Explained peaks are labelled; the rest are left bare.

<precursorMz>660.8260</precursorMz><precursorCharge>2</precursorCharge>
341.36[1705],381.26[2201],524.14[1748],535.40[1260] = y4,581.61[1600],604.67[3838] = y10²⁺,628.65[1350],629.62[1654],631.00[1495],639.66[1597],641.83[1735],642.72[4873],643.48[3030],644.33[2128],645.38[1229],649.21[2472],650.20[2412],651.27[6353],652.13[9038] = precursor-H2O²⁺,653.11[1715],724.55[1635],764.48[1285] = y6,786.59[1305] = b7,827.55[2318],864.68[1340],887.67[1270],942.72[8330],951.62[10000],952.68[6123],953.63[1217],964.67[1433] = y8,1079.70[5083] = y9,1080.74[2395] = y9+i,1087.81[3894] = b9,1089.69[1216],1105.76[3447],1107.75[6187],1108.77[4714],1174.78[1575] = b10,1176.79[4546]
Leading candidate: IKDSLNDWDSK
Conf.: very strong, 99%
Lower-ranked matches: nothing close
Modified residues: none
Theoretical neutral mass: 1319.6357 Da
Bonds covered: 7 of 10
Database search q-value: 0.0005
Measured neutral mass: 1319.637 Da
Order not fixed by the main ion series: S4-L5, N6-D7, W8-D9

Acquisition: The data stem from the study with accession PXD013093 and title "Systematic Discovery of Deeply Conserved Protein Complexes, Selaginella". Biological source: Selaginella moellendorffii. Sample conditions: run type: fraction series; material: green tissue; extract: native protein extract, size exclusion chromatography; fraction: SEC fraction 23. The digestion used trypsin. Recorded on Orbitrap Fusion Lumos. Low-resolution MS/MS; allow 0.5 m/z on fragment masses.